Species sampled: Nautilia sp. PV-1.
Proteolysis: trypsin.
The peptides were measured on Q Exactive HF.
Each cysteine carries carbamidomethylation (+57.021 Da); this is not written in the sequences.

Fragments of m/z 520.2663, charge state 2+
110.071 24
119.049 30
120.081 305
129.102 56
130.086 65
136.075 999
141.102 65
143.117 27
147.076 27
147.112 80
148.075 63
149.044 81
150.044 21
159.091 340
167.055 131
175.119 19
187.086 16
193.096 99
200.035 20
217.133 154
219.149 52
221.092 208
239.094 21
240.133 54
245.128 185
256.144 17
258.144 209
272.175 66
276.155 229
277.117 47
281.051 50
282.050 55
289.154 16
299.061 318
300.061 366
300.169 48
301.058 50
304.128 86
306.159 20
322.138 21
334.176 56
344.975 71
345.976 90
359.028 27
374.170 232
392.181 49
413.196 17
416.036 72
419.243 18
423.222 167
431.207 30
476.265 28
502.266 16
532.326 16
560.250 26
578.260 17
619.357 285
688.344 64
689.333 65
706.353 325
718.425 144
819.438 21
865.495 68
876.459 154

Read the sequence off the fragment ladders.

The precursor, m/z 520.2663 with charge state 2+, has neutral mass 1038.518 Da.

In the y series, reading runs from the C-terminus and begins at water plus a proton (19.018):
y1 147.112: +128.094 = K
y2 276.155: +129.043 = E
y3 423.222: +147.067 = F
y5 706.353: +283.131 = a gap (could be P + W, in either order)
y6 819.438: +113.085 = L/I
y7 876.459: +57.021 = G
What is left from the last y ion to MH+: 163.07 = Y

b ions, from the N-terminus, starting at a proton (1.007):
b2 221.092: +220.085 = a gap (could be G + Y, in either order)
b3 334.176: +113.084 = L/I

What the steps support is YGL[283.131 Da]FEK; they leave the rest open. Mass does not tell L from I, so L stands for either.

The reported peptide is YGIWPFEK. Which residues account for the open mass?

WP accounts for the 283.131 gap (calc. 283.132).
The peptide's calculated mass is 1038.517 Da.

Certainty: high, 99%
Fragment assignments:
| m/z | ion |
|---|---|
| 147.11 | y1 |
| 276.16 | y2 |
| 423.22 | y3 |
| 706.35 | y5 |
| 819.44 | y6 |
| 876.46 | y7 |
| 221.09 | b2 |
| 334.18 | b3 |
| 129.10 | y1-H2O |
| 130.09 | y1-NH3 |
| 258.14 | y2-H2O |
| 502.27 | y4-H2O |
| 688.34 | y5-H2O |
| 689.33 | y5-NH3 |
| 193.10 | a2 |
| 217.13 | internal-PF-CO |
| 245.13 | internal-PF |
| 272.18 | internal-IW-CO |
| 277.12 | internal-FE |
| 300.17 | internal-IW |
| 374.17 | internal-PFE |
| 431.21 | internal-WPF |
| 560.25 | internal-WPFE |
| 120.08 | imm. F |
| 136.08 | imm. Y |
| 159.09 | imm. W |